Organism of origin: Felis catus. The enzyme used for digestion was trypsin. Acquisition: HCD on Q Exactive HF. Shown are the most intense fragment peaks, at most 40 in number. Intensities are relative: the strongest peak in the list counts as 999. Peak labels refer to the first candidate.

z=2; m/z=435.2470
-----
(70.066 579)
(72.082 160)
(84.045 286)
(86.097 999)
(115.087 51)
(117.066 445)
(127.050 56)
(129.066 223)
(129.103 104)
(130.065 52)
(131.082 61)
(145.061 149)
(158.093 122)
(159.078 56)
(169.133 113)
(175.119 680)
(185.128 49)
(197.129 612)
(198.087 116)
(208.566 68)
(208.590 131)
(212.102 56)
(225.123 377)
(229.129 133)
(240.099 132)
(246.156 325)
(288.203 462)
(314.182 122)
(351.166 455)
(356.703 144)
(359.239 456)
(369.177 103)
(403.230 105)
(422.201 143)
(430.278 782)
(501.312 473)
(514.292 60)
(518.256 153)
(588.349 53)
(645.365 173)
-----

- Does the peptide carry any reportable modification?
  Yes. To report: cyclisation to pyroglutamate on the N-terminus.

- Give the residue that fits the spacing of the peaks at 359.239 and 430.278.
  The match is alanine (A): gap 71.039, residue mass 71.037.

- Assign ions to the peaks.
  175.119 y1; 246.156 y2; 359.239 y3; 430.278 y4; 501.312 y5; 588.349 y6; 645.365 y7; 225.123 b2; 369.177 b4; 158.093 y1-NH3; 229.129 y2-NH3; 314.182 y7-H2O++; 351.166 b4-H2O; 422.201 b5-H2O; 84.045 a1; 197.129 a2; 117.066 int. GS-CO; 127.050 int. GS-H2O; 131.082 int. SA-CO; 145.061 int. GS; 159.078 int. SA; 185.128 int. AL; 86.097 imm(L/I)

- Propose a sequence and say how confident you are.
  [Gln->pyro-Glu]-QLGSAALAR [99%]

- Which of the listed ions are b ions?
  b2 and b4.

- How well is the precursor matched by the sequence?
  The deviation from the calculated m/z of 435.2456 is +3.2 ppm.

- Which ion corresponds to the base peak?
  The ion at m/z 86.097 is imm(L/I), corresponding to the immonium ion of leucine or isoleucine.